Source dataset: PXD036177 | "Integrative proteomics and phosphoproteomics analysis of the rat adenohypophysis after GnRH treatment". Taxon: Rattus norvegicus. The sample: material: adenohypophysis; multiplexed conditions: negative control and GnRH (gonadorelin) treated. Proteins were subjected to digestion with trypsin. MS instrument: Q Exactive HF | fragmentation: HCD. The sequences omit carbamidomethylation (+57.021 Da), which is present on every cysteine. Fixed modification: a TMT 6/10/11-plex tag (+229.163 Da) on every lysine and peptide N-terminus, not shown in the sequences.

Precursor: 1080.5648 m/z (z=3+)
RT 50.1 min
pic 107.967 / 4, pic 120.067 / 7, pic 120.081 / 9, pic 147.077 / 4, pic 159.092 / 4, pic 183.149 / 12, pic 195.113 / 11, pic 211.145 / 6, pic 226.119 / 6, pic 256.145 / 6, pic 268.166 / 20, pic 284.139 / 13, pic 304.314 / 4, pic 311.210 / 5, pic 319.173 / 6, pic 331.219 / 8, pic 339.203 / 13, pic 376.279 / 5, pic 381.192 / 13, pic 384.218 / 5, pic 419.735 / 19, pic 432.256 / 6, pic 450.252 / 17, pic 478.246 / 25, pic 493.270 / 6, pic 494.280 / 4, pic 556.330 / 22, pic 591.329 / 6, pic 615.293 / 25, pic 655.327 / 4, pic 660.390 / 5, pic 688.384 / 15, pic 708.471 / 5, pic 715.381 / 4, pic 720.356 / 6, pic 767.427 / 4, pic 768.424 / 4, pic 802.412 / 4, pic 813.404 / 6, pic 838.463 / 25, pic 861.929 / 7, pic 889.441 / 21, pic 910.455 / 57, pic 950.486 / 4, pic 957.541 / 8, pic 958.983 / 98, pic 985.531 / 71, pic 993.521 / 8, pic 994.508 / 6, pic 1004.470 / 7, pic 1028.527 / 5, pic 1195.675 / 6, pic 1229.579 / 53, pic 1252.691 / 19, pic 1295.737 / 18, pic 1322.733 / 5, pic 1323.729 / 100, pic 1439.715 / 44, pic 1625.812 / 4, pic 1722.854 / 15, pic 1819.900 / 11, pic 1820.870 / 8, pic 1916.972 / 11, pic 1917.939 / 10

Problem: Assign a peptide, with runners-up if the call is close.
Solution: TPQPNAFPLGAPPPWPIPQDSSGPELGSR - 0.99

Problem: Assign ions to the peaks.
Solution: y3+ 319.173 | y4+ 432.256 | y7+ 715.381 | y8+ 802.412 | y9+ 889.441 | y10+ 1004.470 | y12+ 1229.579 | y12++ 615.293 | y14+ 1439.715 | y14++ 720.356 | y15+ 1625.812 | y15++ 813.404 | y16+ 1722.854 | y16++ 861.929 | y17+ 1819.900 | y17++ 910.455 | y18+ 1916.972 | y18++ 958.983 | y19++ 994.508 | b1+ 331.219 | b3+ 556.330 | b5+ 767.427 | b6+ 838.463 | b7+ 985.531 | b9+ 1195.675 | b10+ 1252.691 | b11+ 1323.729 | a7+ 957.541 | a11+ 1295.737 | internal PL-CO 183.149 | internal PP 195.113 | internal PL 211.145 | internal PQ 226.119 | internal PW-CO 256.145 | internal PLG 268.166 | internal PW 284.139 | internal IPQ 339.203 | internal PPW 381.192 | internal PPPW 478.246 | internal PWPI 494.280 | internal PPWPI 591.329 | internal PPPWPI 688.384 | imm F 120.081 | imm W 159.092

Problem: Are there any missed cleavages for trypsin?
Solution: Zero.

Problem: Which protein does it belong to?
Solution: Golgi reassembly-stacking protein 1 (Gorasp1, O35254), residues 224 to 252; number of other genes with the same peptide: 1.

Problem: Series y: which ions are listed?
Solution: y3, y4, y7, y8, y9, y10, y12, y14, y15, y16, y17, y18 and y19.

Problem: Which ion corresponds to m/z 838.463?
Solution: The ion b6+ accounts for m/z 838.463: the first 6 residues (TPQPNA), charge 1+.